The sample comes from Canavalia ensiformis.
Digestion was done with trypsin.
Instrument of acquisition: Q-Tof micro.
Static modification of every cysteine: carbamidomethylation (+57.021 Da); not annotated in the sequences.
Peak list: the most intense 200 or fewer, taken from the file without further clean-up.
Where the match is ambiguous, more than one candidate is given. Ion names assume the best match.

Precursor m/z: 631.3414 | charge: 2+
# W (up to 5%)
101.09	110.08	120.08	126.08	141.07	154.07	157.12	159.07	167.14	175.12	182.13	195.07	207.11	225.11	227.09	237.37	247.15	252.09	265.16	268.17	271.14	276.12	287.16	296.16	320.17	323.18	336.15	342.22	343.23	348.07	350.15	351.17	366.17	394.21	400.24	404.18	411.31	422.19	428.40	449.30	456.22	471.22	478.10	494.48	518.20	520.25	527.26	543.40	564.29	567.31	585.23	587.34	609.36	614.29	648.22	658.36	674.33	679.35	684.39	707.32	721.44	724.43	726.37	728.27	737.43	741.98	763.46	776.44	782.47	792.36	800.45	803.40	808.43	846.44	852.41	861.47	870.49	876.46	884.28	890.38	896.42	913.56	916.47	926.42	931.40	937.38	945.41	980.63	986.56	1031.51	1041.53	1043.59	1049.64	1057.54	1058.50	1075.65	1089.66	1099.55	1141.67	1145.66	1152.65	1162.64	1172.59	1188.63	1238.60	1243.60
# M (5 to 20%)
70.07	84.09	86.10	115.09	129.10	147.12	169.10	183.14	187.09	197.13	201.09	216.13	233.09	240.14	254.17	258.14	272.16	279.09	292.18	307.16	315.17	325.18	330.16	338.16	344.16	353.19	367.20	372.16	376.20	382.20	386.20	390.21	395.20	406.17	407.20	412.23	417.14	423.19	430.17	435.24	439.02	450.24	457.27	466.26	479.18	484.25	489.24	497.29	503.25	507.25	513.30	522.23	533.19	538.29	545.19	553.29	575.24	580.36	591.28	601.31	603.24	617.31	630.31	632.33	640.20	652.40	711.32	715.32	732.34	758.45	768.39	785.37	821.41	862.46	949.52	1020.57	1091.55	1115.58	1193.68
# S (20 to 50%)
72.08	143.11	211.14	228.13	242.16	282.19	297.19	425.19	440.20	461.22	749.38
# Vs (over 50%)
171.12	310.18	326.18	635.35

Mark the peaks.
{"147.12": "y1", "310.18": "y2", "425.19": "y3", "538.29": "y4", "635.35": "y5", "749.38": "y6", "862.46": "y7", "949.52": "y8", "1020.57": "y9", "1091.55": "y10", "1162.64": "y11", "171.12": "b2", "242.16": "b3", "513.30": "b6", "724.43": "b8", "1115.58": "b11", "129.10": "y1-H2O", "407.20": "y3-H2O", "617.31": "y5-H2O", "732.34": "y6-NH3", "466.26": "y8-H2O 2+", "382.20": "b5-H2O", "609.36": "b7-H2O", "272.16": "internal ASL", "315.17": "internal SLN", "326.18": "internal PID", "386.20": "internal ASLN", "412.23": "internal SLNP", "489.24": "internal PIDY", "72.08": "imm(V)", "86.10": "imm(L/I)"}

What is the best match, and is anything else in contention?
VAAASLNPIDYK
Reliability: firm, 99%